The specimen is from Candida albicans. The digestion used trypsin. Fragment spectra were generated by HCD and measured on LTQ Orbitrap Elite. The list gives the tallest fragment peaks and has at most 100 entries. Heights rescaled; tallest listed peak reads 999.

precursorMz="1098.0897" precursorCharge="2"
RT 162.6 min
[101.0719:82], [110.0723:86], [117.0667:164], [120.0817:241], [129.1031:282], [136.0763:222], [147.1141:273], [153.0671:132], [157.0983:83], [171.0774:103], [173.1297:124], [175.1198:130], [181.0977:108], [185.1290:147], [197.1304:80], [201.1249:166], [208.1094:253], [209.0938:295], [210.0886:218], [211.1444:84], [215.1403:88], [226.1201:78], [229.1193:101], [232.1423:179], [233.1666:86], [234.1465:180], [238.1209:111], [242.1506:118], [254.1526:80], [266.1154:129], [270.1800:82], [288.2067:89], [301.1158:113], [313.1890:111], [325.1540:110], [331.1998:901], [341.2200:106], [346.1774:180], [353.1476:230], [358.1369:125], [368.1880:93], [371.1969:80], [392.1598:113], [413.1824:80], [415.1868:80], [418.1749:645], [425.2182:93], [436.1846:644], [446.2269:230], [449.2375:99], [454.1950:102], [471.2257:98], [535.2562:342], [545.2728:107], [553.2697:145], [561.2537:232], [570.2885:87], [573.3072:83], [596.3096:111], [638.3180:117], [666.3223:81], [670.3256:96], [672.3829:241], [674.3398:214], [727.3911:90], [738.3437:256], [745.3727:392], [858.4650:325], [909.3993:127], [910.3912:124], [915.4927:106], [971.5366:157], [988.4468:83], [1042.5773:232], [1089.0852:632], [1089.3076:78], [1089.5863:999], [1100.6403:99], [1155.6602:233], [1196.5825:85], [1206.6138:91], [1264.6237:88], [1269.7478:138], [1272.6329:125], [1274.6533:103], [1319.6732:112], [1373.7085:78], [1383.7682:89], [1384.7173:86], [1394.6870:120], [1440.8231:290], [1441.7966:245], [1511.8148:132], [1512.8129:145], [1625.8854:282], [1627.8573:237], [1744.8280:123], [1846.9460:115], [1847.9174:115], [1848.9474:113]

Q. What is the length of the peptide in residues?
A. The peptide has 22 residues.

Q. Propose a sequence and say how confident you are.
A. QPGSTVNAGDILAILALDDPSK
Confidence: high

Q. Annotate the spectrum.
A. parent-NH3++ (1089.5863) | y3+ (331.1998) | parent-H2O++ (1089.0852) | y7+ (745.3727) | y8+ (858.4650) | b2-NH3+ (209.0938) | y14+ (1440.8231) | y16+ (1625.8854) | y1-H2O+ (129.1031) | y1+ (147.1141) | b8-NH3+ (738.3437) | b2-H2O+ (208.1094) | y11+ (1155.6602) | y5+ (561.2537) | y10+ (1042.5773) | y4+ (446.2269) | b4-NH3+ (353.1476) | y6+ (674.3398) | y2+ (234.1465) | internal-TV (201.1249) | y9+ (971.5366) | internal-LA (185.1290) | y15+ 13C (1512.8129) | b6-NH3+ (553.2697) | y15+ (1511.8148) | b3-NH3+ (266.1154) | b10-H2O+ (909.3993) | internal-NAGD (358.1369) | internal-TV-CO (173.1297) | b10-NH3+ (910.3912) | b19-H2O+ (1846.9460) | b19-NH3+ (1847.9174) | b14-H2O+ (1319.6732) | y3-H2O+ (313.1890) | b5-NH3+ (454.1950) | internal-DI (229.1193) | b5+ (471.2257) | b13-H2O+ (1206.6138) | y13+ (1383.7682) | b6+ (570.2885) | a1+ (101.0719) | b7-H2O+ (666.3223) | internal-ALDD (415.1868) | b2+ (226.1201)

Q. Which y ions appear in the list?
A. y1, y2, y3, y4, y5, y6, y7, y8, y9, y10, y11, y13, y14, y15 and y16.